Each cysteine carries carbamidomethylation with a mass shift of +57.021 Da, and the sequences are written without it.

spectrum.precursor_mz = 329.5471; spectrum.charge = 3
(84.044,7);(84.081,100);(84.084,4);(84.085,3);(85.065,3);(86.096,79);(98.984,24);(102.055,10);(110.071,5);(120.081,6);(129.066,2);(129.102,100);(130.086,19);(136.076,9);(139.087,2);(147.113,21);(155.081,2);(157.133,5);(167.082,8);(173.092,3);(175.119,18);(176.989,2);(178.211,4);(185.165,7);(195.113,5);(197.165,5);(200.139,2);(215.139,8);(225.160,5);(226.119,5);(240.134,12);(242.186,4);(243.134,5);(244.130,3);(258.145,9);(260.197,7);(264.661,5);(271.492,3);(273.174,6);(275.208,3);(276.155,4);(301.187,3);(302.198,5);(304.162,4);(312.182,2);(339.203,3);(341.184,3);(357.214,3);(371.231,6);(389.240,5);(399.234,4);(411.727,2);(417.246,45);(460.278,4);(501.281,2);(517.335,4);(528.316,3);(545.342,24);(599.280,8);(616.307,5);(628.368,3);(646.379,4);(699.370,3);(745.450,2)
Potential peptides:
1. KIIN(deam)EIKK, 99%
Modified residues: deamidation on N4
Chemical formula: C45H83N11O13
Calculated monoisotopic mass: 985.6172 Da
Explained intensity: 53%
Measured neutral mass: 985.619 Da
Interpreted peaks: immonium E-H2O 84.04 | immonium K-NH3 84.08 | immonium L/I 86.10 | immonium E 102.06 | y1-H2O 129.10 | y1-NH3 130.09 | y1 147.11 | b2-NH3 225.16 | b2 242.19 | y2 275.21 | int. EIK 371.23 | y4 517.34 | y6 745.45

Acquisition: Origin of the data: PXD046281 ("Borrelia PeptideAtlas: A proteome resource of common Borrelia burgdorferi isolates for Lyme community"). organism=Borreliella burgdorferi.